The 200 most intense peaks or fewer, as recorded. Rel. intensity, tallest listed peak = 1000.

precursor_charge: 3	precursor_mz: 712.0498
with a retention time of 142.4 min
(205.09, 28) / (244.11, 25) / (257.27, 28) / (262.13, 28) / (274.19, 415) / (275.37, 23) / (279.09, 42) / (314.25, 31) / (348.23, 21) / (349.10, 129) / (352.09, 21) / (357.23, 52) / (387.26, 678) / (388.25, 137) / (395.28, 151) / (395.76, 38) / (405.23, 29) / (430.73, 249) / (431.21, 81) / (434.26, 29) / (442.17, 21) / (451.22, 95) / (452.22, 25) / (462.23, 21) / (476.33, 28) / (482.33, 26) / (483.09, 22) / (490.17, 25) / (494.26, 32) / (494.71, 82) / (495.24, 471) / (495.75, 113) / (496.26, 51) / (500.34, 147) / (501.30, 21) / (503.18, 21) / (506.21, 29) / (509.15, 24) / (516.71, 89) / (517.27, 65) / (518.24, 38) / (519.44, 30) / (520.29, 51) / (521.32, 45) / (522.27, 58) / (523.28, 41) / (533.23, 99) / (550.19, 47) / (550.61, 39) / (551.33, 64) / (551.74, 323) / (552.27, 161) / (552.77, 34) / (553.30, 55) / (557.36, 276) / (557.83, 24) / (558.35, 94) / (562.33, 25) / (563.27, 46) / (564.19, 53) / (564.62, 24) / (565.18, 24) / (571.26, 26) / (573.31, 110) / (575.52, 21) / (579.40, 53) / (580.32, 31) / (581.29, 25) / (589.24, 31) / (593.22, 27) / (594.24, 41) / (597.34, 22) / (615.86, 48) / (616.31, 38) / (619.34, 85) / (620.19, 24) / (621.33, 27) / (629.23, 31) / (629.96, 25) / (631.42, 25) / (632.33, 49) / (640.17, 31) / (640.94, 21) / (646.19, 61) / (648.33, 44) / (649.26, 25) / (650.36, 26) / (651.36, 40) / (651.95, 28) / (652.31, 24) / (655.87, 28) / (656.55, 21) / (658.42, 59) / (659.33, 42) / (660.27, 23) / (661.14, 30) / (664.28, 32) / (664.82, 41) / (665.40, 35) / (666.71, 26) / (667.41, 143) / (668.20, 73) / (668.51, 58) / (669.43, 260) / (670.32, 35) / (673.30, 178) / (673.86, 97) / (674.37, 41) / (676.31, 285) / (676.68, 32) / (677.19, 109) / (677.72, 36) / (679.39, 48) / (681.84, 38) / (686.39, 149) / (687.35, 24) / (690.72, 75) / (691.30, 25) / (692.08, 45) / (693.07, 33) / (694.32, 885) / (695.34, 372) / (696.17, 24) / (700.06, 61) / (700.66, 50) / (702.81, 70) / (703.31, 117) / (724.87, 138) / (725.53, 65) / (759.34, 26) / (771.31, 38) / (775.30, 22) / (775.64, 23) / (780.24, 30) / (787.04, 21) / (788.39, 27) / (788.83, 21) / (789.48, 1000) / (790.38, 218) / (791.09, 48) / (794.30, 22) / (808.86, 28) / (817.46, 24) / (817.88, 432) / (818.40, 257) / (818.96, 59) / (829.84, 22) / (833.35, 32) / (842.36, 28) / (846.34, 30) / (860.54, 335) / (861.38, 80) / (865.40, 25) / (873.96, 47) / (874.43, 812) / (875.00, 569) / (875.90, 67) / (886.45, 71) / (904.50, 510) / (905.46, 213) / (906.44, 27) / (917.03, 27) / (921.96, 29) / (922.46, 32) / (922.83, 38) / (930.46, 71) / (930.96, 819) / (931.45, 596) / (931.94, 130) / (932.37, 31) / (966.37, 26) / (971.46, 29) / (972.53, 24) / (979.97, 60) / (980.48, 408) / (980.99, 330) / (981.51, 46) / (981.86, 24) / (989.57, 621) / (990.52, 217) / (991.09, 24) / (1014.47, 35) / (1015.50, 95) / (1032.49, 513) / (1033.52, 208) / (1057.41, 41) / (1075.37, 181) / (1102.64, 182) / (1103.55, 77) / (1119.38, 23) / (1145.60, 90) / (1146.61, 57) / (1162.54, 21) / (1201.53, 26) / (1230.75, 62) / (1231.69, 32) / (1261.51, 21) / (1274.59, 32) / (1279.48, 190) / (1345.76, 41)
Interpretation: (+304.21)-EELIAELQDCEGLIVR 0.99
Modifications: a TMTpro tag on the N-terminus
Error: -1.7 ppm
Intensity explained: 51%
Cleavages seen: 13 of 15
Source protein: D-3-phosphoglycerate dehydrogenase (PHGDH, O43175)
Residues: 39-54
Protein's organism: Homo sapiens
Labelled peaks: 789.48 is y7+ or b4+, 930.96 is b14++, 874.43 is b13++, 387.26 is y3+, 989.57 is b6+, 1032.49 is y9+, 904.50 is y8+, 495.24 is b6++, 817.88 is b12++, 274.19 is y2+, 980.48 is b15++, 860.54 is b5+, 676.31 is b3+, 557.36 is y5+, 669.43 is y6-NH3+, 430.73 is b5++, 990.52 is b6+ M+1, 905.46 is y8+ M+1, 1033.52 is y9+ M+1, 1102.64 is b7+, 673.30 is y12++ or b9++, 395.28 is y7++ or b4++, 686.39 is y6+, 500.34 is y4+, 724.87 is b10++, 388.25 is y3+ M+1, 573.31 is y10++, 1015.50 is y9-NH3+, 1145.60 is y10+, 516.71 is y9++, 861.38 is b5+ M+1, 1103.55 is b7+ M+1, 1230.75 is b8+, 1146.61 is y10+ M+1, 563.27 is b2+, 670.32 is y6-NH3+ M+1, 1231.69 is b8+ M+1, 434.26 is b1+, 687.35 is y6+ M+1, 501.30 is y4+ M+1

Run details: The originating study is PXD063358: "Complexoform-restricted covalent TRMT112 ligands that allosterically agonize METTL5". The sample comes from Homo sapiens. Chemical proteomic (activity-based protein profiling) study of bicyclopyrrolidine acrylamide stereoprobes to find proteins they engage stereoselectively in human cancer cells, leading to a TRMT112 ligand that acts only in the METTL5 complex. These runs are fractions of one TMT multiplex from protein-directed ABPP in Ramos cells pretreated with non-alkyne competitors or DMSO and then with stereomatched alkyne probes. Conditions of this sample: strain: Ramos; material: cells; extract: streptavidin enrichment of probe-labelled proteins (protein-directed ABPP); method: TMT multiplex, MS3, Orbitrap; multiplexed conditions: DMSO or competitors FWG-1A, FWG-1B, FWG-2A, FWG-2B (50 µM, 3 h) followed by alkyne probes FWG-3A, FWG-3B, FWG-4A, FWG-4B (10 µM, 1 h); fraction: 05. Protease used: trypsin. How were the ions fragmented? By CID. The fragment scans are low resolution (about ±0.5 m/z).